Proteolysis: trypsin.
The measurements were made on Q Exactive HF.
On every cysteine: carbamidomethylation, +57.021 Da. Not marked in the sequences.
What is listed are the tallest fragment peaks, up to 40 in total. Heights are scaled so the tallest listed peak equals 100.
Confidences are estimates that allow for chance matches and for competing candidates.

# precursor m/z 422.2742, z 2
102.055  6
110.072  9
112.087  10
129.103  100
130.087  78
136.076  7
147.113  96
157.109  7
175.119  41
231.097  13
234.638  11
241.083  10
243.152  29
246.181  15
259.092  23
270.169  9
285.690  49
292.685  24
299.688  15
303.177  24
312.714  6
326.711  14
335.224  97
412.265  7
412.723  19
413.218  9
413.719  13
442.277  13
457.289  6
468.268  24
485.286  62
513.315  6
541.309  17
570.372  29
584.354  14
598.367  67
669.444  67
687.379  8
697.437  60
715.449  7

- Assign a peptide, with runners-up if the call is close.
  RKAELVK, probable

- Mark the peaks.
  102.055 imm E | 112.087 imm R-NH3 | 129.103 y1-H2O | 130.087 y1-NH3 | 147.113 y1 | 246.181 y2 | 299.688 b5++ | 457.289 a4 | 485.286 b4 | 570.372 a5 | 598.367 b5 | 669.444 a6 | 697.437 b6

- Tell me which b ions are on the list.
  b4, b5 and b6.